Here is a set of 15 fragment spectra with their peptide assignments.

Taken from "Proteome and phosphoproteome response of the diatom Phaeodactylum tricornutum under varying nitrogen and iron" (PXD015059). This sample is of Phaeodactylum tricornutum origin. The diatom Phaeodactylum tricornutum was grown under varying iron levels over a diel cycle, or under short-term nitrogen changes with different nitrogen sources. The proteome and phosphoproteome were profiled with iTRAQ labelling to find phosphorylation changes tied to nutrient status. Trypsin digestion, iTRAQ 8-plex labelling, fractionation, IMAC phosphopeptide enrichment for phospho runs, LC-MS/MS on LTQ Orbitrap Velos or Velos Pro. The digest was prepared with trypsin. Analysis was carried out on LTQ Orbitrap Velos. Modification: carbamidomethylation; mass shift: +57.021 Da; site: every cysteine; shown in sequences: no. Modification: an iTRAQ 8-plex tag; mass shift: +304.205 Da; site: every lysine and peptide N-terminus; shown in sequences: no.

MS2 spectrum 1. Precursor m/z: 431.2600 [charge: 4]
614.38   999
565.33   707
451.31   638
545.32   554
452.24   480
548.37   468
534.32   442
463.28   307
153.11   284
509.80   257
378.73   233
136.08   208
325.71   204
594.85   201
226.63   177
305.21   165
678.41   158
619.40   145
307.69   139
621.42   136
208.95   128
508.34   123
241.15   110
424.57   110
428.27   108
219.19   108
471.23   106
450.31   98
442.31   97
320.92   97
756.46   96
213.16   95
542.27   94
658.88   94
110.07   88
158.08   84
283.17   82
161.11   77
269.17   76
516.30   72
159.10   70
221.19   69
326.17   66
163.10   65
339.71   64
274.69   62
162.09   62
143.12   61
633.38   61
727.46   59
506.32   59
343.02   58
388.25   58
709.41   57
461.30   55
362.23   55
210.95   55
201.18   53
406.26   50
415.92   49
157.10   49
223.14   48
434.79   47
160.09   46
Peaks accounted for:
451.31: y1
548.37: y2
274.69: y2^2
619.40: y3
756.46: y4
378.73: y4^2
428.27: y5^2
509.80: y6^2
545.32: y7^2
594.85: y8^2
658.88: y10^2
406.26: b1
463.28: b2
534.32: b3
633.38: b4
516.30: b3-H2O
506.32: a3
471.23: internal-AYVH
110.07: immonium H
136.08: immonium Y
305.21: tag ion
Possible sequences:
* TGAVAYVHAPK	confident, 99%
Chemical formula: C65[13C]14H128N20[15N]2O20
Calculated mass: 1721.0086 Da
Precursor error: +1.4 ppm
Protein: SUF system FeS cluster assembly SufBD core domain-containing protein (PTTT1_LOCUS32182, A0A8J9X561)
Protein's organism: Phaeodactylum tricornutum

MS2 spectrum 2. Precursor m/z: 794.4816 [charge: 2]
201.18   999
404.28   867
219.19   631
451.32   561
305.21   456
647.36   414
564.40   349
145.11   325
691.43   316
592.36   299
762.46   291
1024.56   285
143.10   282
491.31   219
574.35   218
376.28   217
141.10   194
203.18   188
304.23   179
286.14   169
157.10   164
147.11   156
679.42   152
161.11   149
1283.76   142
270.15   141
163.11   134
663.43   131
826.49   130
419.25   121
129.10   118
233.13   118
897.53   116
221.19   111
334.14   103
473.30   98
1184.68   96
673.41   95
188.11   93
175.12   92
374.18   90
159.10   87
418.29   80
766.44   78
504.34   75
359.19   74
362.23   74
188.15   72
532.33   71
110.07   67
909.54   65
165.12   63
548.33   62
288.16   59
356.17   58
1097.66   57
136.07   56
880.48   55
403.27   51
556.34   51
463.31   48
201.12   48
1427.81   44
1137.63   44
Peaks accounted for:
451.32: y1
564.40: y2
679.42: y3
826.49: y4
897.53: y5
1097.66: y7
1184.68: y8
404.28: b1
491.31: b2
592.36: b3
691.43: b4
762.46: b5
1024.56: b7
473.30: b2-H2O
574.35: b3-H2O
673.41: b4-H2O
376.28: a1
663.43: a4
270.15: internal-STV-H2O
288.16: internal-STV
334.14: internal-AFD
359.19: internal-STVA
305.21: tag ion
Possible sequences:
* VSTVAFDIK	confident, 99%
Chemical formula: C59[13C]14H122N16[15N]2O20
Calculated mass: 1586.9493 Da
Precursor error: -0.4 ppm
Protein: Iron starvation induced protein (ISIP1, B7GA90)
Protein's organism: Phaeodactylum tricornutum

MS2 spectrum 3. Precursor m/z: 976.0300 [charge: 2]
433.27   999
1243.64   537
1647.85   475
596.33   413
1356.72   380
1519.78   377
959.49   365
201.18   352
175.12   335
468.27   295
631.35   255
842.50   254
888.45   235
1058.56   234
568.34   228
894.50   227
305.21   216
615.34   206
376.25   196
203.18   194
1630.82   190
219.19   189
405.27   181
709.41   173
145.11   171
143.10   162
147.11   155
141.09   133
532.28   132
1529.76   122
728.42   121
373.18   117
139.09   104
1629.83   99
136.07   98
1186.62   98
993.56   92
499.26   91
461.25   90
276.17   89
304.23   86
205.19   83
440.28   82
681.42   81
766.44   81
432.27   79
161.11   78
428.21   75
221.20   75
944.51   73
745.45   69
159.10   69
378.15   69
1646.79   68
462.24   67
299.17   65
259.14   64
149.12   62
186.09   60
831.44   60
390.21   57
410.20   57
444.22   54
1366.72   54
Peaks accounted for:
468.27: b1
615.34: b2
728.42: b3
944.51: b5
842.50: y6-CH4SO
440.28: a1
136.07: immonium Y
Possible sequences:
* YFLSETPPM[+15.9949]GGK	fairly confident, 90%
Chemical formula: C75[13C]14H139N19[15N]2O25S
Calculated mass: 1950.0382 Da
Precursor error: +3.7 ppm
Protein: Uncharacterized protein (PHATRDRAFT_49618, B7GB85)
Protein's organism: Phaeodactylum tricornutum

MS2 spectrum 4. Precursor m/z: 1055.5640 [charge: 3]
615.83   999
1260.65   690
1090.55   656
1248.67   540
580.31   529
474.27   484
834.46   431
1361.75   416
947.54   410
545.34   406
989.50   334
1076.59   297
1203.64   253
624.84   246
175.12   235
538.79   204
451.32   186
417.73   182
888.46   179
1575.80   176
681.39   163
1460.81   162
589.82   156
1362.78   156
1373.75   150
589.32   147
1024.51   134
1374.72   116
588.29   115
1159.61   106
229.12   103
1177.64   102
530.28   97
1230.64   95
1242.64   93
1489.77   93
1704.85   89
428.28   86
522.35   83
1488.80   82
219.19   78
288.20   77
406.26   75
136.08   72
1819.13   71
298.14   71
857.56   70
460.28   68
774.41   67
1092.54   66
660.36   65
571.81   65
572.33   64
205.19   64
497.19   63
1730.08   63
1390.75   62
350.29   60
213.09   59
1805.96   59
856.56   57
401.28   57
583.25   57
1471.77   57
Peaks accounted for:
175.12: y1
288.20: y2
401.28: y3
545.34: y5
660.36: y6
774.41: y7
888.46: y8
989.50: y9
1090.55: y10
1203.64: y11
1260.65: y12
1373.75: y13
1575.80: y15
1704.85: y16
406.26: b1
834.46: b5
947.54: b6
1076.59: b7
1177.64: b8
1248.67: b9
1361.75: b10
1460.81: b11
1242.64: y12-H2O
1159.61: b8-H2O
229.12: internal-VE
Possible sequences:
* TSLNNIETAIVESDLGLTTNNDGSIIR	confident, 99%
Chemical formula: C126[13C]7H226N37[15N]O50
Calculated mass: 3163.6515 Da
Precursor error: +5.9 ppm
Protein: Ribosome recycling factor domain-containing protein (PTTT1_LOCUS36658, A0A8J9T1D8)
Protein's organism: Phaeodactylum tricornutum

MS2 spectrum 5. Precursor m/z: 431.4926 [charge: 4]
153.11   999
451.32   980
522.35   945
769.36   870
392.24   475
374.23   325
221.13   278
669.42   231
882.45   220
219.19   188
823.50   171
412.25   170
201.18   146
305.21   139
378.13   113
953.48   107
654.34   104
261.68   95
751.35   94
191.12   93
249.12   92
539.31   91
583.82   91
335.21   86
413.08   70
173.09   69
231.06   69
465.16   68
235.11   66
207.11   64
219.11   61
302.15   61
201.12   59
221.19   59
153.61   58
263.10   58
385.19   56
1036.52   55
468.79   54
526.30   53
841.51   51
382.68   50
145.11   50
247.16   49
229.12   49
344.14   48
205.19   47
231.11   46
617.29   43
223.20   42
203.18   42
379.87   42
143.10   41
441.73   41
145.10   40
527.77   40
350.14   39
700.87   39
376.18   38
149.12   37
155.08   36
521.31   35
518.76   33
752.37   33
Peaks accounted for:
451.32: y1
522.35: y2
261.68: y2^2
669.42: y3
335.21: y3^2
841.51: y5
392.24: b1
539.31: b2
654.34: b3
769.36: b4
882.45: b5
953.48: b6
823.50: y5-H2O
412.25: y5-H2O^2
468.79: y6-H2O^2
526.30: y7-H2O^2
583.82: y8-H2O^2
751.35: b4-H2O
1036.52: b7-H2O
145.10: internal-AT-CO
155.08: internal-AT-H2O
173.09: internal-AT
191.12: internal-FA-CO
201.12: internal-DL-CO
219.11: internal-FA
221.13: internal-TF-CO
229.12: internal-DL
231.06: internal-DD
231.11: internal-TF-H2O
235.11: internal-FD-CO
249.12: internal-TF
263.10: internal-FD
344.14: internal-DDL
378.13: internal-FDD
305.21: tag ion
Possible sequences:
* SFDDLATFAK	confident, 99%
Chemical formula: C65[13C]14H123N17[15N]2O23
Calculated mass: 1721.9450 Da
Precursor error: -2.1 ppm
Protein: Thioredoxin domain-containing protein (PTTT1_LOCUS926, A0A8J9T430)
Protein's organism: Phaeodactylum tricornutum

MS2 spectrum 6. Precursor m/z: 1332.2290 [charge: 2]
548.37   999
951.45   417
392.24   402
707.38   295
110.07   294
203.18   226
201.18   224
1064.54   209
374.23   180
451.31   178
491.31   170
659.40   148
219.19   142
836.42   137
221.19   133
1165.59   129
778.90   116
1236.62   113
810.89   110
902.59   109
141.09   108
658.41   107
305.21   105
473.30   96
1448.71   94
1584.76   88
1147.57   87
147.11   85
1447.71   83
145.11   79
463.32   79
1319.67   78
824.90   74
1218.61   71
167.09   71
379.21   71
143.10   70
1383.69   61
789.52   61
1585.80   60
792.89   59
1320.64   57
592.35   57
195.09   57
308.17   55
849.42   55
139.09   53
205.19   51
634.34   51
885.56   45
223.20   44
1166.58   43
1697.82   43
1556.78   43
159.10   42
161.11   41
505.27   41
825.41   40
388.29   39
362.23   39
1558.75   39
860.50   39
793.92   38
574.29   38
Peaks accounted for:
451.31: y1
548.37: y2
789.52: y4
902.59: y5
392.24: b1
491.31: b2
592.35: b3
707.38: b4
836.42: b5
951.45: b6
1064.54: b7
1165.59: b8
1236.62: b9
824.90: b13^2
658.41: y3-H2O
659.40: y3-NH3
885.56: y5-NH3
473.30: b2-H2O
1147.57: b8-H2O
1218.61: b9-H2O
1447.71: b12-CH4SO
463.32: a2
167.09: internal-GH-CO
195.09: internal-GH
308.17: internal-GHI
110.07: immonium H
1448.71: b12-CH4SO M+1
Possible sequences:
* SVTDEDLTAM[+15.9949]AGHILLQPK	confident, 99%
Chemical formula: C102[13C]14H195N29[15N]2O37S
Calculated mass: 2662.4461 Da
Precursor error: -1.0 ppm
Protein: Photosystem II extrinsic protein V (psbV, A0T0C6)
Protein's organism: Phaeodactylum tricornutum

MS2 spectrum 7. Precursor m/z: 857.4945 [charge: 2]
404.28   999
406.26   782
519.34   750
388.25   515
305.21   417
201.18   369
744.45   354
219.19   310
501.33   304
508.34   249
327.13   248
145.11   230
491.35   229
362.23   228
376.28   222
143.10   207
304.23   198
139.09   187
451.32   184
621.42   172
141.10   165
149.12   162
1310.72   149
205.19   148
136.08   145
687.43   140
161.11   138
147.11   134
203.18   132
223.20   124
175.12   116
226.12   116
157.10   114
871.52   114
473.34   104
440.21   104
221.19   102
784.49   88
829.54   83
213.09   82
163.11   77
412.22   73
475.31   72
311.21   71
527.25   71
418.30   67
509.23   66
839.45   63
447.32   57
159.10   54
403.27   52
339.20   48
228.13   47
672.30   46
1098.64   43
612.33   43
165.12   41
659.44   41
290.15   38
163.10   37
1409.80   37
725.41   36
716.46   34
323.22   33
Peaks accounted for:
451.32: y1
508.34: y2
621.42: y3
784.49: y4
871.52: y5
1098.64: y7
1310.72: y9
404.28: b1
501.33: b2
376.28: a1
473.34: a2
327.13: internal-PDN
440.21: internal-PDNL
136.08: immonium Y
305.21: tag ion
Possible sequences:
* VPDNLSYLGK	fairly confident, 90%
Chemical formula: C64[13C]14H128N18[15N]2O22
Calculated mass: 1712.9922 Da
Precursor error: -10.4 ppm
Protein: Isocitrate dehydrogenase (NADP(+)) (PHATRDRAFT_45017, B7FVA8)
Protein's organism: Phaeodactylum tricornutum

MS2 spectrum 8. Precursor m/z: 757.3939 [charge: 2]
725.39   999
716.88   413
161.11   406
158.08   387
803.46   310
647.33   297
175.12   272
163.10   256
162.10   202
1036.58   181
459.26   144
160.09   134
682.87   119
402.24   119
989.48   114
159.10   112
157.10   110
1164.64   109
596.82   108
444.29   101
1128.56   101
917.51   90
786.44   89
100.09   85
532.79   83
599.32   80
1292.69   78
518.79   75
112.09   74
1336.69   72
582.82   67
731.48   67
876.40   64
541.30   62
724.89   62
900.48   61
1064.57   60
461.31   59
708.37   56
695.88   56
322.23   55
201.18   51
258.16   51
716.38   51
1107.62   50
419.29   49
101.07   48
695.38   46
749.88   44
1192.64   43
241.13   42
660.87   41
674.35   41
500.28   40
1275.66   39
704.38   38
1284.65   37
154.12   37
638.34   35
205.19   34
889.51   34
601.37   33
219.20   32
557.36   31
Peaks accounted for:
175.12: y1
461.31: b1
803.46: b4
402.24: b4^2
917.51: b5
459.26: b5^2
1064.57: b6
532.79: b6^2
1192.64: b7
596.82: b7^2
258.16: y2-CH4SO
647.33: y5-CH4SO
876.40: y7-CH4SO
989.48: y8-CH4SO
557.36: b2-NH3
786.44: b4-NH3
900.48: b5-NH3
1275.66: b8-CH4SO
889.51: a5
1036.58: a6
1164.64: a7
725.39: precursor-CH4SO^2
101.07: immonium Q
112.09: immonium R-NH3
Possible sequences:
* RLNDNFQM[+15.9949]R	confident, 99%
Chemical formula: C56[13C]7H104N21[15N]O19S
Calculated mass: 1512.7774 Da
Precursor error: -2.7 ppm
Protein: Carbamoyl phosphate synthase arginine-specific large chain (PHATRDRAFT_24195, B7GEG8)
Protein's organism: Phaeodactylum tricornutum

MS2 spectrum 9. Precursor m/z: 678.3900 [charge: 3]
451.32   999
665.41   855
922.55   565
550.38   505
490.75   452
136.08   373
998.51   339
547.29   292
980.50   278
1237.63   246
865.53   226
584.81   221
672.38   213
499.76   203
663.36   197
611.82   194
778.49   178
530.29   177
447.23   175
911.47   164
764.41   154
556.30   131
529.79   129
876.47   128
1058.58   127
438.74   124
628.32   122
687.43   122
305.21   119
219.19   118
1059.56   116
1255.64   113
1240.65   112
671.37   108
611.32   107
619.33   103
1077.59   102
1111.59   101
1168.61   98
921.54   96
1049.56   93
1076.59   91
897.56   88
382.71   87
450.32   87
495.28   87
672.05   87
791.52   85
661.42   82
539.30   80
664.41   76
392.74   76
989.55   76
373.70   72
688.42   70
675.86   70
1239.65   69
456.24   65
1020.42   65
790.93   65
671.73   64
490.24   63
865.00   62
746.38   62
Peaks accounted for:
451.32: y1
550.38: y2
665.41: y3
778.49: y4
865.53: y5
922.55: y6
663.36: b4
764.41: b5
911.47: b6
998.51: b7
1111.59: b8
1168.61: b9
1255.64: b10
980.50: b7-H2O
1237.63: b10-H2O
672.38: precursor-H2O^3
Possible sequences:
* DGSVTFSLGSIDVK	fairly confident, 90%
Chemical formula: C76[13C]14H149N21[15N]2O29
Calculated mass: 2032.1302 Da
Precursor error: +8.8 ppm
Protein: indole-3-glycerol-phosphate synthase (PHATRDRAFT_48186, B7G698)
Protein's organism: Phaeodactylum tricornutum

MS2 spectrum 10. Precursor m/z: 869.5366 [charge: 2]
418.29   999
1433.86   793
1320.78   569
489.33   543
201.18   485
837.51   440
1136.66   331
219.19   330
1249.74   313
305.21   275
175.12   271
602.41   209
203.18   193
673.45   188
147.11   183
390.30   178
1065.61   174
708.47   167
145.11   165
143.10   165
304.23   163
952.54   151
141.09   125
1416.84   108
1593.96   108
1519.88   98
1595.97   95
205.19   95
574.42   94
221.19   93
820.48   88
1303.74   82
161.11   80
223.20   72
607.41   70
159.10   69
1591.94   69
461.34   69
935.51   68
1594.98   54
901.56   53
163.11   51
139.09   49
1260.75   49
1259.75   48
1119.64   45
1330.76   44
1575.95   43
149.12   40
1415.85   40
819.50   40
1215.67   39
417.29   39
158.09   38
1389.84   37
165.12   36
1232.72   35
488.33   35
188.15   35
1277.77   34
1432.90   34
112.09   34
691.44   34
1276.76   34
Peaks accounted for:
175.12: y1
607.41: y2
708.47: y3
837.51: y4
952.54: y5
1065.61: y6
1136.66: y7
1249.74: y8
1320.78: y9
418.29: b1
489.33: b2
602.41: b3
673.45: b4
901.56: b6
158.09: y1-NH3
691.44: y3-NH3
819.50: y4-H2O
820.48: y4-NH3
935.51: y5-NH3
1119.64: y7-NH3
1232.72: y8-NH3
1303.74: y9-NH3
390.30: a1
461.34: a2
574.42: a3
112.09: immonium R-NH3
305.21: tag ion
Possible sequences:
* LALAIDETKR	confident, 99%
Chemical formula: C63[13C]14H136N20[15N]2O22
Calculated mass: 1737.0610 Da
Precursor error: -1.3 ppm
Protein: phosphoserine transaminase (PTTT1_LOCUS269, A0A8J9WZU8)
Protein's organism: Phaeodactylum tricornutum

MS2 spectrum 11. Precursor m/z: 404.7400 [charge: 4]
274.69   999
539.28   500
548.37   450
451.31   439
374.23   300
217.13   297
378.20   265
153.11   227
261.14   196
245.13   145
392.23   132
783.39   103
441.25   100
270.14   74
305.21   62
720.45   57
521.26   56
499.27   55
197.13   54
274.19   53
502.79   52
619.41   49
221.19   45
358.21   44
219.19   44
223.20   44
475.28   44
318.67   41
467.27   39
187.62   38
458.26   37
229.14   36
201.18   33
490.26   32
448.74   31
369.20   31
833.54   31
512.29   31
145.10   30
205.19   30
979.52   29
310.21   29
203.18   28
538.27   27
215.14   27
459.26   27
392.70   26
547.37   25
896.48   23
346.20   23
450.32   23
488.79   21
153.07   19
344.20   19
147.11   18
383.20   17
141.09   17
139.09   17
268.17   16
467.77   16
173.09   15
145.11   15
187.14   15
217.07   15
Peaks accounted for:
451.31: y1
548.37: y2
274.69: y2^2
619.41: y3
310.21: y3^2
720.45: y4
833.54: y5
539.28: b2
783.39: b4
896.48: b5
475.28: b2-CH4SO
521.26: b2-H2O
979.52: b6-H2O
145.10: internal-TA-CO
173.09: internal-TA
187.14: internal-LT-CO
197.13: internal-LT-H2O
215.14: internal-LT
217.13: internal-PF-CO
245.13: internal-PF
270.14: internal-TAP
358.21: internal-PFL
459.26: internal-PFLT
305.21: tag ion
Possible sequences:
* SM[+15.9949]PFLTAPK	confident, 99%
Chemical formula: C60[13C]14H122N16[15N]2O19S
Calculated mass: 1614.9265 Da
Precursor error: +2.7 ppm
Protein: Uncharacterized protein (PTTT1_LOCUS46718, A0A8J9TLJ4)
Protein's organism: Phaeodactylum tricornutum

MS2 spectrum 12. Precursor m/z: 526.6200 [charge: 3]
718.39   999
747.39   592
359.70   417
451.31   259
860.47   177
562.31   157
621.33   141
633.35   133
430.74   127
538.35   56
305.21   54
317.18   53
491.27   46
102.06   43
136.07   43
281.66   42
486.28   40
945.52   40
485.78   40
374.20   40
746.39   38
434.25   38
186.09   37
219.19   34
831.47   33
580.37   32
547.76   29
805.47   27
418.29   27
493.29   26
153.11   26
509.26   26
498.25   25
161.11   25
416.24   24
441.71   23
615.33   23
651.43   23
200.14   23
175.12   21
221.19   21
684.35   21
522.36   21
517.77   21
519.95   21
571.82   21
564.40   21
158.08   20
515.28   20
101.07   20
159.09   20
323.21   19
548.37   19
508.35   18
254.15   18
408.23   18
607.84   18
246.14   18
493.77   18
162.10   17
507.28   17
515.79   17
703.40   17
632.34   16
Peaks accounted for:
175.12: y1
621.33: y5
718.39: y6
359.70: y6^2
831.47: y7
416.24: y7^2
945.52: y8
434.25: b1
491.27: b2
562.31: b3
633.35: b4
747.39: b5
860.47: b6
615.33: b4-H2O
186.09: internal-AN
102.06: immonium E
Possible sequences:
* EGAANLPGEFIR	confident, 99%
Chemical formula: C63[13C]7H112N19[15N]O21
Calculated mass: 1576.8516 Da
Precursor error: -8.5 ppm
Protein: DNA topoisomerase 2 (PHATRDRAFT_21316, B7G298)
Protein's organism: Phaeodactylum tricornutum

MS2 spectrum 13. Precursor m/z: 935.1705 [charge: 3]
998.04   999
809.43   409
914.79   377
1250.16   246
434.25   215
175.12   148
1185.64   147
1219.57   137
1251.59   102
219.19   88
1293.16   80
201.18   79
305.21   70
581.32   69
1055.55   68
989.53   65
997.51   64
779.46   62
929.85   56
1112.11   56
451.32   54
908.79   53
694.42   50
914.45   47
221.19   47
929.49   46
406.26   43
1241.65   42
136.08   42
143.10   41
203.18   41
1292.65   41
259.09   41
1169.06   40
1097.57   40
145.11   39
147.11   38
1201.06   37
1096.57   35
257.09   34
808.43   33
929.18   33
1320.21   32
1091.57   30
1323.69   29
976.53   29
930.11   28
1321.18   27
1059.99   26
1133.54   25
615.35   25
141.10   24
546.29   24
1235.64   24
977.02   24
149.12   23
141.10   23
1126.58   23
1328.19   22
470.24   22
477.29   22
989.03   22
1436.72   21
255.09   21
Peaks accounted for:
175.12: y1
997.51: y8
1096.57: y9
998.04: y17^2
1055.55: y18^2
1112.11: y19^2
1185.64: y20^2
434.25: b1
581.32: b2
694.42: b3
809.43: b4
1091.57: b7
1235.64: y10-NH3
989.03: y17-H2O^2
989.53: y17-NH3^2
1250.16: b19-NH3^2
406.26: a1
929.18: precursor-H2O^3
929.49: precursor-NH3^3
136.08: immonium Y
305.21: tag ion
1097.57: y9 M+1
Possible sequences:
* EFIDPQGLFSIRVPNSFYTLR	fairly confident, 90%
Chemical formula: C124[13C]7H199N32[15N]O35
Calculated mass: 2802.5012 Da
Precursor error: -4.1 ppm
Protein: Uncharacterized protein (PTTT1_LOCUS6695, A0A8J9SF74)
Protein's organism: Phaeodactylum tricornutum

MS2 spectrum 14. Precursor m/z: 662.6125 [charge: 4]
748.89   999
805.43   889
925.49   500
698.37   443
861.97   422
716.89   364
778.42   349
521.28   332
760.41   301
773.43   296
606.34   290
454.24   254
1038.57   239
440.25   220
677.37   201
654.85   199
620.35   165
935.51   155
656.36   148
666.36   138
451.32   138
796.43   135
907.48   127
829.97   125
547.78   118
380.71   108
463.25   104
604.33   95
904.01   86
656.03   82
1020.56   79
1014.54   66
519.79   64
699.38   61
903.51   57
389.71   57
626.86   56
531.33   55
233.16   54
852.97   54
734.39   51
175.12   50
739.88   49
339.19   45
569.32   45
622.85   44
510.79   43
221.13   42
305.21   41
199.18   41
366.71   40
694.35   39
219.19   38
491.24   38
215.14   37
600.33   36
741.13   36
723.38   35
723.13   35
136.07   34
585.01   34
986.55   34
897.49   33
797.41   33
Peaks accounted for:
175.12: y1
491.24: y8^2
547.78: y9^2
604.33: y10^2
654.85: y11^2
698.37: y12^2
748.89: y13^2
805.43: y14^2
861.97: y15^2
935.51: y16^2
1014.54: y18^2
521.28: b2
620.35: b3
677.37: b4
778.42: b5
925.49: b6
1038.57: b7
622.85: y11-CH4SO^2
666.36: y12-CH4SO^2
716.89: y13-CH4SO^2
739.88: y13-H2O^2
773.43: y14-CH4SO^2
796.43: y14-H2O^2
829.97: y15-CH4SO^2
852.97: y15-H2O^2
903.51: y16-CH4SO^2
760.41: b5-H2O
907.48: b6-H2O
1020.56: b7-H2O
215.14: internal-LT
305.21: tag ion
904.01: y16-CH4SO^2 M+1
Possible sequences:
* TDVGTFLLTSTILTM[+15.9949]SDTVRR	confident, 99%
Chemical formula: C107[13C]7H195N30[15N]O38S
Calculated mass: 2646.4205 Da
Precursor error: +0.1 ppm
Protein: Cation efflux protein cytoplasmic domain-containing protein (PTTT1_LOCUS55249, A0A8J9U0V6)
Protein's organism: Phaeodactylum tricornutum

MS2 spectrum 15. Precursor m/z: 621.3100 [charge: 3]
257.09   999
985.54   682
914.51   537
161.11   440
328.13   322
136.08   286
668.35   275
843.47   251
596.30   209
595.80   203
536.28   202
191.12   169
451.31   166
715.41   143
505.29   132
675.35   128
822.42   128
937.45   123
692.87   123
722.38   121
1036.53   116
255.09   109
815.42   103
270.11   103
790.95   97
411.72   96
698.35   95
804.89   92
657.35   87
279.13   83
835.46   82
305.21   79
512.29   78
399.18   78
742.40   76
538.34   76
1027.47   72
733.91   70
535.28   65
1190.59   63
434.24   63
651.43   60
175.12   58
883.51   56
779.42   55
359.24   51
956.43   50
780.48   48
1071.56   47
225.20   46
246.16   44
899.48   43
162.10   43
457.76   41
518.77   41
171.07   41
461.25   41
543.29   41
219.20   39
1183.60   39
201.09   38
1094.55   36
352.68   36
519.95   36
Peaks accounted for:
175.12: y1
434.24: y4
535.28: y5
698.35: y6
956.43: y8
1027.47: y9
722.38: b4
835.46: b5
136.08: immonium Y
Possible sequences:
* SWSGIAEEYTATSR	fairly confident, 90%
Chemical formula: C74[13C]7H124N21[15N]O28
Calculated mass: 1860.9161 Da
Precursor error: -4.2 ppm
Protein: Uncharacterized protein (PHATR_46709, B5Y3J3)
Protein's organism: Phaeodactylum tricornutum